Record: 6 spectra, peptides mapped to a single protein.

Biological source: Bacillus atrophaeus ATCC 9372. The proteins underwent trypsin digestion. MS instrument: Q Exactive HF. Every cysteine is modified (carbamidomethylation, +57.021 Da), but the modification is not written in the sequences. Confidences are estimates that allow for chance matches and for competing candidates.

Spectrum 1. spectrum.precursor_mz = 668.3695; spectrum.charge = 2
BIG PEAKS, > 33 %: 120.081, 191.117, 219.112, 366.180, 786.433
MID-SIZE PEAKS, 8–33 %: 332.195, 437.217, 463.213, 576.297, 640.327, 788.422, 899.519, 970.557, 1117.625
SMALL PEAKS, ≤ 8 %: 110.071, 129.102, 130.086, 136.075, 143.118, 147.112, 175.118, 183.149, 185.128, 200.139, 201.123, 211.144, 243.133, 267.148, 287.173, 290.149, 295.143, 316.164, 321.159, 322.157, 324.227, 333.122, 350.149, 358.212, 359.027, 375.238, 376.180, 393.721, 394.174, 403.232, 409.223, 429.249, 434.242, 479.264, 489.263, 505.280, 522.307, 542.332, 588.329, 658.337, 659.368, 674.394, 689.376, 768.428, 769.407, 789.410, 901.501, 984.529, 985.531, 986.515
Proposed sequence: AFFALPLLSNDK [0.99]
Identified fragments: 120.081 imm F; 129.102 y1-H2O; 130.086 y1-NH3; 147.112 y1; 183.149 int. LP-CO; 185.128 int. AL; 191.117 a2; 201.123 int. LS; 211.144 int. LP; 219.112 b2; 267.148 int. FF-CO; 295.143 int. FF; 324.227 int. LPL; 332.195 int. FAL; 366.180 b3; 376.180 y3; 393.721 y7++; 409.223 a4; 429.249 int. FALP; 437.217 b4; 463.213 y4; 479.264 int. FFAL; 576.297 y5; 640.327 int. PLLSND; 659.368 p-H2O++; 689.376 y6; 768.428 y7-H2O; 769.407 y7-NH3; 786.433 y7; 899.519 y8; 970.557 y9; 1117.625 y10

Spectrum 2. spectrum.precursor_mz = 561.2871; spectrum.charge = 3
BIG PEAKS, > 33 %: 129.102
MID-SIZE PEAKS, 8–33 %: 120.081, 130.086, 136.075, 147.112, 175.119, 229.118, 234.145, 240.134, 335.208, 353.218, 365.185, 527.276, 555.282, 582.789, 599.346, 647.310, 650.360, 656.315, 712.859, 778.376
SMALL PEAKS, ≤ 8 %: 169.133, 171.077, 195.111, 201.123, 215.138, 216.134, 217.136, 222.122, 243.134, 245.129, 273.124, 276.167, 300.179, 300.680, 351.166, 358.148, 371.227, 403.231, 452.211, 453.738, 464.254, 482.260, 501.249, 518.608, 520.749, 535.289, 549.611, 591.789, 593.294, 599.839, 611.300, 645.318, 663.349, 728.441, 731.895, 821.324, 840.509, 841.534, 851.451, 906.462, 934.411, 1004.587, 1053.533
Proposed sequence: EKLEEFKDQAVMSK [0.99]
Identified fragments: 120.081 imm F; 129.102 y1-H2O; 130.086 y1-NH3; 147.112 y1; 215.138 int. LE-CO; 216.134 y2-H2O; 234.145 y2; 240.134 b2-H2O; 243.134 int. LE; 353.218 b3-H2O; 365.185 y3; 371.227 b3; 453.738 y8++; 464.254 y4; 482.260 b4-H2O; 501.249 b8-H2O++; 527.276 y9++; 535.289 y5; 555.282 p-H2O+++; 582.789 y10-H2O++; 591.789 y10++; 611.300 b5-H2O; 647.310 y11-H2O++; 656.315 y11++; 663.349 y6; 712.859 y12++; 778.376 y7; 906.462 y8; 1053.533 y9

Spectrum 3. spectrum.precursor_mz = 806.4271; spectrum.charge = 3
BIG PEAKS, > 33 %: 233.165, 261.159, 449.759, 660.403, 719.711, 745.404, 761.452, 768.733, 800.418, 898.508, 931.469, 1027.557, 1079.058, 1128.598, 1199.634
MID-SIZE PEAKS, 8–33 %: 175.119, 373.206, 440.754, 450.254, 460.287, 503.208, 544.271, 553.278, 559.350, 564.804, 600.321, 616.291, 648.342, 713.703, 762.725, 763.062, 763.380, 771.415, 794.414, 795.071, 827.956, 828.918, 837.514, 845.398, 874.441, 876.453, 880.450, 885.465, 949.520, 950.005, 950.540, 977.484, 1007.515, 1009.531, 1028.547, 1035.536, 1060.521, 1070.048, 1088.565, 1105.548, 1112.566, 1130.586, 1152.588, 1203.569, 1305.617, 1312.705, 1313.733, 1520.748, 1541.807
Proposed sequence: IFSGDKDLTQLATEHTTVAITR [0.99]
Identified fragments: 175.119 y1; 233.165 a2; 261.159 b2; 373.206 int. TTVA; 440.754 y8-H2O++; 449.759 y8++; 460.287 y4; 544.271 b10-H2O++; 553.278 b10++; 559.350 y5; 564.804 y10++; 600.321 y11++; 648.342 b6; 660.403 y6; 719.711 y20+++; 761.452 y7; 768.733 y21+++; 771.415 y14++; 800.418 p-H2O+++; 827.956 y15++; 828.918 b15++; 876.453 b8; 885.465 y16++; 898.508 y8; 949.520 y17++; 977.484 b9; 1009.531 y9-H2O; 1027.557 y9; 1035.536 y19++; 1070.048 y20-H2O++; 1079.058 y20++; 1105.548 b10; 1128.598 y10; 1152.588 y21++; 1199.634 y11; 1312.705 y12; 1541.807 y14
Apparently also in the isolation window: IPANKVTILCTGSQGEPMAALSR, charge 3, m/z 805.42; its peaks: 745.404 y7; 837.514 b8; 874.441 y8; 931.469 y9; 1203.569 y12

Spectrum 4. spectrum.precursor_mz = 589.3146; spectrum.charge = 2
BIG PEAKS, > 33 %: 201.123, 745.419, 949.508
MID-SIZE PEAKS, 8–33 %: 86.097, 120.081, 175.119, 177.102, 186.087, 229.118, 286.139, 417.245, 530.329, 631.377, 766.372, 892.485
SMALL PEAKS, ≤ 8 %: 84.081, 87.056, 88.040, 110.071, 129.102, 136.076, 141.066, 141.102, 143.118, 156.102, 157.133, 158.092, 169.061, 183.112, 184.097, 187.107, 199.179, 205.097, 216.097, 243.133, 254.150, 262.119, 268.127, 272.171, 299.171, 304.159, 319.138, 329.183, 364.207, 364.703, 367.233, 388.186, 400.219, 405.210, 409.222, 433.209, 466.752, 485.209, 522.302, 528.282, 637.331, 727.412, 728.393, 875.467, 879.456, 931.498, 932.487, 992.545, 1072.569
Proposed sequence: DLGFNTLLER [0.99]
Identified fragments: 86.097 imm L/I; 87.056 imm N; 88.040 a1; 120.081 imm F; 158.092 y1-NH3; 175.119 y1; 177.102 int. GF-CO; 201.123 a2; 205.097 int. GF; 216.097 int. NT; 229.118 b2; 243.133 int. LE; 262.119 int. FN; 268.127 b3-H2O; 286.139 b3; 304.159 y2; 319.138 int. GFN; 329.183 int. NTL; 364.207 y6-H2O++; 364.703 y6-NH3++; 400.219 y3-NH3; 405.210 a4; 417.245 y3; 433.209 b4; 530.329 y4; 631.377 y5; 727.412 y6-H2O; 728.393 y6-NH3; 745.419 y6; 875.467 y7-NH3; 892.485 y7; 931.498 y8-H2O; 932.487 y8-NH3; 949.508 y8
Apparently also in the isolation window: ANLLEDLSFR, charge 2, m/z 589.31; its peaks: 186.087 b2; 299.171 b3; 522.302 y4; 637.331 y5; 766.372 y6; 879.456 y7; 992.545 y8

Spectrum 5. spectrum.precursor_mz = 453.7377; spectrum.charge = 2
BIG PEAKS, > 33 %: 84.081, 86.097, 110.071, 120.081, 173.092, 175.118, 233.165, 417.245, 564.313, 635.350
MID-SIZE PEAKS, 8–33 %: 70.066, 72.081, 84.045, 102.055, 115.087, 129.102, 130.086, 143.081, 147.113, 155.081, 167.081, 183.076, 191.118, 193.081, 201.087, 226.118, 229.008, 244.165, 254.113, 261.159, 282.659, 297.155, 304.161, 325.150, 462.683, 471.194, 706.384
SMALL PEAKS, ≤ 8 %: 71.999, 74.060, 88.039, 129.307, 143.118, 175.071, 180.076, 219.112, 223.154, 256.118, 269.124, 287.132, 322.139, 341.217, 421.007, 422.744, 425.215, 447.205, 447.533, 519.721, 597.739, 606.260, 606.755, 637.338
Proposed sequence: EAAAFIER [0.99]
Identified fragments: 84.045 imm E-H2O; 86.097 imm L/I; 102.055 a1; 115.087 int. AA-CO; 120.081 imm F; 143.081 int. AA; 173.092 a2; 175.118 y1; 183.076 b2-H2O; 191.118 int. AF-CO; 201.087 b2; 219.112 int. AF; 233.165 int. FI-CO; 254.113 b3-H2O; 261.159 int. FI; 282.659 y4++; 287.132 y2-NH3; 304.161 y2; 325.150 b4-H2O; 417.245 y3; 564.313 y4; 635.350 y5; 706.384 y6

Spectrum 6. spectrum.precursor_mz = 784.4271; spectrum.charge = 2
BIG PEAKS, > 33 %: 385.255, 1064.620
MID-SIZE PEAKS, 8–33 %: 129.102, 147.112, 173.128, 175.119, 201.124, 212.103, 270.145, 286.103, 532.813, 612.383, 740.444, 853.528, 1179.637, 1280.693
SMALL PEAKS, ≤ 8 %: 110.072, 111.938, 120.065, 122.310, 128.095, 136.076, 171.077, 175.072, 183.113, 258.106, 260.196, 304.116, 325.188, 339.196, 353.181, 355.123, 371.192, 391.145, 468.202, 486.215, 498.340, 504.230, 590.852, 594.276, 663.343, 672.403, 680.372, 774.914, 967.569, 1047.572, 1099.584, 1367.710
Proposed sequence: LSSTDPNLQNIPIR [0.99]
Identified fragments: 173.128 a2; 175.072 int. SS; 175.119 y1; 183.113 b2-H2O; 201.124 b2; 212.103 int. PN; 270.145 b3-H2O; 286.103 int. STD-H2O; 304.116 int. STD; 325.188 int. PNL; 371.192 b4-H2O; 385.255 y3; 391.145 int. SSTD; 486.215 b5-H2O; 498.340 y4; 504.230 b5; 532.813 y9++; 612.383 y5; 680.372 int. PNLQNI; 740.444 y6; 853.528 y7; 967.569 y8; 1064.620 y9; 1179.637 y10; 1280.693 y11; 1367.710 y12

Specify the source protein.
DNA polymerase I (polA, A0ABN3ZCW4).

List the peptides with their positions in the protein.
AFFALPLLSNDK (19-30), IFSGDKDLTQLATEHTTVAITR (132-153), EKLEEFKDQAVMSK (230-243), DLGFNTLLER (277-286), LSSTDPNLQNIPIR (620-633), EAAAFIER (735-742).

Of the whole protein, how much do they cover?
9%, that is 80 of 880 residues.